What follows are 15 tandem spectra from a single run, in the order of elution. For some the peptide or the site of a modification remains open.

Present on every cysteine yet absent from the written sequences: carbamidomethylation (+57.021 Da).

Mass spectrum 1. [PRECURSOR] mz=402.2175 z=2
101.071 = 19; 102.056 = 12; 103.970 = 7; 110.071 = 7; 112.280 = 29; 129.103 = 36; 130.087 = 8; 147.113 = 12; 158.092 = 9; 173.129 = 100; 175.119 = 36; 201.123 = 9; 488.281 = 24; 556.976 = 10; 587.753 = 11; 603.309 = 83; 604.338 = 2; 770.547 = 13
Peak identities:
m/z 175.119: y1+ +R
m/z 488.281: y4+ +ALE
m/z 603.309: y5+ +D
m/z 201.123: b2+ +TV
m/z 158.092: y1-NH3+
m/z 173.129: a2+
m/z 102.056: E immonium
Sequence: TVDALER
Reliability: more likely than not, 65%

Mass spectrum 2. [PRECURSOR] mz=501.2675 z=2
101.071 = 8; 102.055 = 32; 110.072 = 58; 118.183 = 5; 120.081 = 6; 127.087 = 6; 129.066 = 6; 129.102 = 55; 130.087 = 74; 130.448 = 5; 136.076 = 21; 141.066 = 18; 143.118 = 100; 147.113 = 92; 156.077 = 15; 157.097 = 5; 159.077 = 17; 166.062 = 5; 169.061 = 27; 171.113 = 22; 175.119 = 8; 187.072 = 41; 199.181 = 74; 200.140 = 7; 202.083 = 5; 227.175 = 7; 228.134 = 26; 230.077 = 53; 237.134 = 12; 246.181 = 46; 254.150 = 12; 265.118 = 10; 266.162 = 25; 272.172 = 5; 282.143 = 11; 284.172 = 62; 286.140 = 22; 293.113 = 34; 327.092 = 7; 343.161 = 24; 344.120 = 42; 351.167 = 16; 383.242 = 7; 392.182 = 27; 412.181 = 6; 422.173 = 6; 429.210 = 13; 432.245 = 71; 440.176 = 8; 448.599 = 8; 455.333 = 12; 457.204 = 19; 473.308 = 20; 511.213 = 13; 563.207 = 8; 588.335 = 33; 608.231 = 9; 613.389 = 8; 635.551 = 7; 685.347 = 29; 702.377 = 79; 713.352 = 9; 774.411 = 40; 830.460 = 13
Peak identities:
m/z 147.113: y1+ +K
m/z 246.181: y2+ +V
m/z 473.308: y4+ +NI
m/z 588.335: y5+ +D
m/z 702.377: y6+ +N
m/z 187.072: b2+ +EG
m/z 129.102: y1-H2O+
m/z 130.087: y1-NH3+
m/z 685.347: y6-NH3+
m/z 169.061: b2-H2O+
m/z 282.143: b3-H2O+
m/z 511.213: b5-H2O+
m/z 102.055: a1+
m/z 159.077: a2+
m/z 343.161: internal LND
m/z 344.120: internal NDN
m/z 457.204: internal LNDN
Sequence: EGLNDNIVK
Reliability: almost certain, 98%

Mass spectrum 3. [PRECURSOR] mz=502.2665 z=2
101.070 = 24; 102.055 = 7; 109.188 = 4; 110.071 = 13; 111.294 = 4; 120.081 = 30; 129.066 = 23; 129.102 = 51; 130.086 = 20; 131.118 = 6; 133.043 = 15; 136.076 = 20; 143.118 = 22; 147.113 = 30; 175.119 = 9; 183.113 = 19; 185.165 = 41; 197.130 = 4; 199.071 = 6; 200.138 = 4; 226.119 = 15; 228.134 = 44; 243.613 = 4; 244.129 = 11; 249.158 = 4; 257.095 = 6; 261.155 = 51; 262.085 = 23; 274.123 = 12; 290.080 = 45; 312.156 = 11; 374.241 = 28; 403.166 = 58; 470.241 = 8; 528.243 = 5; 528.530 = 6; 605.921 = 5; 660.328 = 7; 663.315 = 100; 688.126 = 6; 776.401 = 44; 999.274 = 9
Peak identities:
m/z 147.113: y1+ +K
m/z 261.155: y2+ +N
m/z 374.241: y3+ +L
m/z 663.315: y5+ +CE
m/z 776.401: y6+ +I
m/z 129.066: b2+ +GA
m/z 228.134: b3+ +V
m/z 129.102: y1-H2O+
m/z 130.086: y1-NH3+
m/z 244.129: y2-NH3+
m/z 101.070: a2+
m/z 200.138: a3+
m/z 262.085: internal CE-CO
m/z 274.123: internal IC
m/z 290.080: internal CE
m/z 403.166: internal ICE
m/z 102.055: E immonium
m/z 133.043: C(cam) immonium
Sequence: GAVICELNK
Reliability: highly likely, 95%

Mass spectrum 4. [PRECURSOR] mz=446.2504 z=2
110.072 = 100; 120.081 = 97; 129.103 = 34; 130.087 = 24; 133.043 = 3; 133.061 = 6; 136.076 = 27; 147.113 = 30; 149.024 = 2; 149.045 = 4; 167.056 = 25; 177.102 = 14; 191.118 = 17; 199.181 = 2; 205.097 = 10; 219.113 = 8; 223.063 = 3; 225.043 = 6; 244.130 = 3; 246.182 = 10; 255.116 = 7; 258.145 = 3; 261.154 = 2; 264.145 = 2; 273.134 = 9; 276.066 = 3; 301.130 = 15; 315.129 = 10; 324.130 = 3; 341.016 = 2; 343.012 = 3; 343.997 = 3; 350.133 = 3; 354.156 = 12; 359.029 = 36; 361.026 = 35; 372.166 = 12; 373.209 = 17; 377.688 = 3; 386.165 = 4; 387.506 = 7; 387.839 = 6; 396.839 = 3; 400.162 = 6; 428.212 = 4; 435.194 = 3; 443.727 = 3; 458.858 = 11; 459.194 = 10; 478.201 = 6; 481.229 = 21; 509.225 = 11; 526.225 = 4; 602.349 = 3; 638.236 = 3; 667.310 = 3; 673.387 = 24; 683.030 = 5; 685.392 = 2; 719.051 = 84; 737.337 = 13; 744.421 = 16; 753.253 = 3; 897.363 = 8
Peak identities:
m/z 147.113: y1+ +K
m/z 246.182: y2+ +V
m/z 602.349: y5+ +NEI
m/z 673.387: y6+ +A
m/z 744.421: y7+ +A
m/z 219.113: b2+ +FA
m/z 129.103: y1-H2O+
m/z 130.087: y1-NH3+
m/z 191.118: a2+
m/z 315.129: internal ANE
m/z 386.165: internal AANE
m/z 428.212: internal ANEI
m/z 120.081: F immonium
Sequence: FAANEIVK
Reliability: highly likely, 85%
Apparently also in the isolation window: HYAHIDCPGHADYVK/4 at m/z 446.46, with b2+ 301.130, b3+ 372.166, b4+ 509.225, b6+ 737.337, b7+ 897.363

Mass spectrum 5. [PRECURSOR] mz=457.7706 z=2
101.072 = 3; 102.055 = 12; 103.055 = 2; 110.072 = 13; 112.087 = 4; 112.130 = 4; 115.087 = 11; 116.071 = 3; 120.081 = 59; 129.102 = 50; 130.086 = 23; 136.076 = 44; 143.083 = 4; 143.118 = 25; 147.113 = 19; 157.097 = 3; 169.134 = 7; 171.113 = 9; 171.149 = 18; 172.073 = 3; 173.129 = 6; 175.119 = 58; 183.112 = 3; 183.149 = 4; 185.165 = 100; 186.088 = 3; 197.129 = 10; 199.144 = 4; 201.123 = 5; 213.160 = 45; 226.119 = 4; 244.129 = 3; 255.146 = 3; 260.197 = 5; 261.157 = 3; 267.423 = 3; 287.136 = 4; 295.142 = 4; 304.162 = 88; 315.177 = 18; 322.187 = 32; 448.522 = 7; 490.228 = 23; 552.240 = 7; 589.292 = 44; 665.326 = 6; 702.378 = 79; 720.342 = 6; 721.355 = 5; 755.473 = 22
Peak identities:
m/z 175.119: y1+ +R
m/z 304.162: y2+ +E
m/z 490.228: y4+ +AD
m/z 589.292: y5+ +V
m/z 702.378: y6+ +I
m/z 213.160: b2+ +LV
m/z 287.136: y2-NH3+
m/z 185.165: a2+
m/z 143.118: internal VA-CO
m/z 171.113: internal VA
m/z 102.055: E immonium
m/z 112.087: R-NH3 immonium
Sequence: LVIVADER
Reliability: highly likely, 85%

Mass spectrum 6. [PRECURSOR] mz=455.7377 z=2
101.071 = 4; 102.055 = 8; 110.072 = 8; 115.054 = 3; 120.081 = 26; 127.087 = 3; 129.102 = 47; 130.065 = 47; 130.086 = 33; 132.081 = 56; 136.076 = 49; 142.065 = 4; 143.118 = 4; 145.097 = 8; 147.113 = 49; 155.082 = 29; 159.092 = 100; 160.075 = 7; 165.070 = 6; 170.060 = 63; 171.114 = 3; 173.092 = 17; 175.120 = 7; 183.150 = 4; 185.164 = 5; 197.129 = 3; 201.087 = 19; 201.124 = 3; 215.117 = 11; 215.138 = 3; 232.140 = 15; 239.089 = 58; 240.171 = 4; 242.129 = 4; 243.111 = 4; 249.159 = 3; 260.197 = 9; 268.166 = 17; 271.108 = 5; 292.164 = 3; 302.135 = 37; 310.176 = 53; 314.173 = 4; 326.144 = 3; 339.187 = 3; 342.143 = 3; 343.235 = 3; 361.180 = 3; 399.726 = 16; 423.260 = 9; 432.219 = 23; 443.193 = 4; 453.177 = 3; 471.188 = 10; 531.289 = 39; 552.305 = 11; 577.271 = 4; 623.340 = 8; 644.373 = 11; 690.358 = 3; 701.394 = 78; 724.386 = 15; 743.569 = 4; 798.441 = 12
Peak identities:
m/z 147.113: y1+ +K
m/z 310.176: y2+ +Y
m/z 423.260: y3+ +I
m/z 552.305: y4+ +E
m/z 623.340: y5+ +A
m/z 724.386: y6+ +T
m/z 129.102: y1-H2O+
m/z 130.086: y1-NH3+
m/z 292.164: y2-H2O+
m/z 302.135: internal TAE
m/z 314.173: internal AEI
m/z 102.055: E immonium
m/z 136.076: Y immonium
m/z 159.092: W immonium
Sequence: WTAEIYK
Reliability: almost certain, 98%
Apparently also in the isolation window: LPGIVAEGR/2 at m/z 456.27, with y1+ 175.120, y2+ 232.140, b3+ 268.166, y3+ 361.180, y4+ 432.219, y5+ 531.289, y6+ 644.373, y7+ 701.394, y8+ 798.441

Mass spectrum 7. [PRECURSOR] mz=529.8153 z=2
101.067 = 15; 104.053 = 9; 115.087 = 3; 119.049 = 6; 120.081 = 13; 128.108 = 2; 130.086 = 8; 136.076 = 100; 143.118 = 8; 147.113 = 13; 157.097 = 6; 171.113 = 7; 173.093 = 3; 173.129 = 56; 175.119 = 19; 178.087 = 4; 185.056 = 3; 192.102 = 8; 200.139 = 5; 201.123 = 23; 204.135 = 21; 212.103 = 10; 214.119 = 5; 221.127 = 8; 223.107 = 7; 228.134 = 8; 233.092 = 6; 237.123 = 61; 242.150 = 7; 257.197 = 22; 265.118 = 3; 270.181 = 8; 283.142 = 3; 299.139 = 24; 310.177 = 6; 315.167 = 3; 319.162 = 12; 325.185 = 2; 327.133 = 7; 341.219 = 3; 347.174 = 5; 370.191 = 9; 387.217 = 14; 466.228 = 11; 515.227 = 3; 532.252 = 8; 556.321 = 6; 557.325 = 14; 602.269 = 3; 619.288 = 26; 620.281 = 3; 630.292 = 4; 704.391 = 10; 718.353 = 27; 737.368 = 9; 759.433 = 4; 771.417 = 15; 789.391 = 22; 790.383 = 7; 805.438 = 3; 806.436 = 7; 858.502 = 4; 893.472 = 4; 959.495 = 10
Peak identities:
m/z 147.113: y1+ +K
m/z 759.433: y7+
m/z 858.502: y8+ +V
m/z 201.123: b2+ +TV
m/z 130.086: y1-NH3+
m/z 200.139: y2-H2O+
m/z 173.129: a2+
Sequence: TVVNLSNIAK
Reliability: less likely, 30%

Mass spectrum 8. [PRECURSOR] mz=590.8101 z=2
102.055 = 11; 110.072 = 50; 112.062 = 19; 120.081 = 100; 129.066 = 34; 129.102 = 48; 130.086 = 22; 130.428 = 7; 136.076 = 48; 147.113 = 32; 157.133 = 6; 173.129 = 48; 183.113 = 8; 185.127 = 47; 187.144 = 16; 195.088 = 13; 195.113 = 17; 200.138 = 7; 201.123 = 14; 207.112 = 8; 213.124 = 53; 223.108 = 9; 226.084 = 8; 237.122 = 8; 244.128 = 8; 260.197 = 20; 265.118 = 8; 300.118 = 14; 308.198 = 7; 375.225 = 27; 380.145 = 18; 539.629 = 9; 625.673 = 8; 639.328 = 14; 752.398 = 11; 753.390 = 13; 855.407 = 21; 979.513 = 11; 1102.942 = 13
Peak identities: no ion series assigned
Sequence: unidentified

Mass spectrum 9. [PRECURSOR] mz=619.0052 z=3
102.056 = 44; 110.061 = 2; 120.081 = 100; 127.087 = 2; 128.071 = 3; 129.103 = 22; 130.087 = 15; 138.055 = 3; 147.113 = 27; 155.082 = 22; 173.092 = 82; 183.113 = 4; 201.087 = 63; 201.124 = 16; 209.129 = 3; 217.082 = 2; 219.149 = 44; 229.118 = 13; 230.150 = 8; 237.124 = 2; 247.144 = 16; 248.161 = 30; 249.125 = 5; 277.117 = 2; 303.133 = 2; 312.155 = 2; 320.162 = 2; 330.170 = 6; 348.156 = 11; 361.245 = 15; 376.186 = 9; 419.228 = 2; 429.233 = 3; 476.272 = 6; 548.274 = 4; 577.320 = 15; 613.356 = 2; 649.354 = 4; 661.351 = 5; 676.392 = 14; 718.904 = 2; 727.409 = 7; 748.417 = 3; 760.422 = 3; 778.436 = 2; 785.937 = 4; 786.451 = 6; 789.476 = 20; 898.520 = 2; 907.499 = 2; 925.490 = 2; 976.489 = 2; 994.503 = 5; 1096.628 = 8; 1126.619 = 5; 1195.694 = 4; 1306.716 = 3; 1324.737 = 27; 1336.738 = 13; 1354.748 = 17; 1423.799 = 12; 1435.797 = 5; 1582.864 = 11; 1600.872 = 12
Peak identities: no ion series assigned
Sequence: not identified

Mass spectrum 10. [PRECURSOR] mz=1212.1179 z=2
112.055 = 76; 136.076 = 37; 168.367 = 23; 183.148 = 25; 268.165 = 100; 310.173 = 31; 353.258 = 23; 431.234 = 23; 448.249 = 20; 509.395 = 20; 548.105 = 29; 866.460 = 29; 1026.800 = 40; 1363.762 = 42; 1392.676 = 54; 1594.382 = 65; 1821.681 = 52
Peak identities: no ion series assigned
Sequence: unidentified

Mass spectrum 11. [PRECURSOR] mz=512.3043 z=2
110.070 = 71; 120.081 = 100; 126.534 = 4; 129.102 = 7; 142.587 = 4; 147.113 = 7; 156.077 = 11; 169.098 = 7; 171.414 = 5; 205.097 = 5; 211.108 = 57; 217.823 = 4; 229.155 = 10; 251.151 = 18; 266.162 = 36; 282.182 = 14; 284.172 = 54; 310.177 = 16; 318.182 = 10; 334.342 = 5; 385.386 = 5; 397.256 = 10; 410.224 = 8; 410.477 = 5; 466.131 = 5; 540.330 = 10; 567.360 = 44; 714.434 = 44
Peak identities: no ion series assigned
Sequence: unidentified

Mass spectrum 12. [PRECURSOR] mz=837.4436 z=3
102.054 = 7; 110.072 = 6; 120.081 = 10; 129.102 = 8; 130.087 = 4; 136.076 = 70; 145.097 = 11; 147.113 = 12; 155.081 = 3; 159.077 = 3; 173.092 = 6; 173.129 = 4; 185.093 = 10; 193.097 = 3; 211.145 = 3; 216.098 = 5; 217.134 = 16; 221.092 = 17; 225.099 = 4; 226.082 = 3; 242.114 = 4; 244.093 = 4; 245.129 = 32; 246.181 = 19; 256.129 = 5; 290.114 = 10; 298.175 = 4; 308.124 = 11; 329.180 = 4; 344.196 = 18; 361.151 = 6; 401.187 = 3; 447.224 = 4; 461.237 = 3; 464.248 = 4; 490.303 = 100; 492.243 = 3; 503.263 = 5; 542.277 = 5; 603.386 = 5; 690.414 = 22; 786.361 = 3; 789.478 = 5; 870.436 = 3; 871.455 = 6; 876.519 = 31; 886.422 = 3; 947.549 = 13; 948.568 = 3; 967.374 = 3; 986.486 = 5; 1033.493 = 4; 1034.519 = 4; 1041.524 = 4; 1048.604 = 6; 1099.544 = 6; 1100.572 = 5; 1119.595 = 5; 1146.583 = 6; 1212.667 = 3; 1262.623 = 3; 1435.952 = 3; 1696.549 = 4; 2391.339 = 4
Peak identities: no ion series assigned
Sequence: not identified
A peptide near this m/z would explain some peaks: YGSALISHGFLNEATASVSLPFVK/3 at m/z 836.78, with y1+ 147.113, b2+ 221.092, y2+ 246.181, b3+ 308.124, y4+ 490.303, b5+ 492.243, y5+ 603.386, y6+ 690.414, y8+ 876.519, y10+ 1048.604

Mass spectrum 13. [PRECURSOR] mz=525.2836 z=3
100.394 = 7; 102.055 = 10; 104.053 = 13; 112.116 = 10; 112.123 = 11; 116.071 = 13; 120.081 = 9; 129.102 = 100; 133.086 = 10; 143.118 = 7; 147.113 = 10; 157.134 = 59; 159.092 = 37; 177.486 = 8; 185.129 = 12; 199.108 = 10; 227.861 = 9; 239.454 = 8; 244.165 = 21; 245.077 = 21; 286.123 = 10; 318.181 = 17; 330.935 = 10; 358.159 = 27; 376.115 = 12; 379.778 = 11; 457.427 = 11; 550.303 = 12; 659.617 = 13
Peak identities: no ion series assigned
Sequence: not identified

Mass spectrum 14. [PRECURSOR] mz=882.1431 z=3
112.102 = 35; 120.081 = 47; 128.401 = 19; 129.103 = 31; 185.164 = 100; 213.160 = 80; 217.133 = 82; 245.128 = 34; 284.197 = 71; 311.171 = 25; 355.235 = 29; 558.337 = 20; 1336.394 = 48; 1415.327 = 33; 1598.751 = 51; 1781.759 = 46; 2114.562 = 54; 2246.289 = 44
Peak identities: no ion series assigned
Sequence: unassigned

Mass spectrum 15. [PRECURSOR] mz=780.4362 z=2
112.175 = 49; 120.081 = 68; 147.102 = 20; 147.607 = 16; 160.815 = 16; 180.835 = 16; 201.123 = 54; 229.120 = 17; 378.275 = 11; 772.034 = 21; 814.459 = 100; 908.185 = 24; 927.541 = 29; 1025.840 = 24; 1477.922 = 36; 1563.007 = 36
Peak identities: no ion series assigned
Sequence: no reliable match

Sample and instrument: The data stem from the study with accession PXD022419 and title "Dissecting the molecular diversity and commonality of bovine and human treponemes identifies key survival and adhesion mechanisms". Comparative genomics of bovine digital dermatitis treponemes, human treponemes and a bovine gastrointestinal treponeme, supported by shotgun proteomics of the sequenced strains grown in routine culture. Proteomes were used to confirm expression of genes unique to bovine strains, such as the phosphate utilisation cluster and the mannuronic acid sugar pathway. Sample conditions: organism: Treponema pedis; material: cell pellet. The protease here was trypsin. The measurements were made on Q Exactive.